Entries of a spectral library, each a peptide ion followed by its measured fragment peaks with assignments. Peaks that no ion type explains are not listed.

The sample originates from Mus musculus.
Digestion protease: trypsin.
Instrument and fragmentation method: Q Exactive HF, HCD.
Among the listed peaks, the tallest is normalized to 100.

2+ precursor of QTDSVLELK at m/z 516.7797
{129.102, 87} <y1-H2O>
{130.086, 61} <y1-NH3>
{147.112, 100} <y1>
{212.102, 14} <b2-H2O>
{213.086, 23} <b2-NH3>
{260.195, 82} <y2>
{371.229, 28} <y3-H2O>
{389.237, 19} <y3>
{393.222, 14} <y7-H2O(2+)>
{415.148, 16} <b4-NH3>
{502.322, 49} <y4>
{507.778, 18} <parent-H2O(2+)>
{513.224, 15} <b5-H2O>
{601.391, 16} <y5>
{626.309, 23} <b6-H2O>
{688.421, 20} <y6>
{755.354, 37} <b7-H2O>
{803.447, 18} <y7>
Match probability: 99%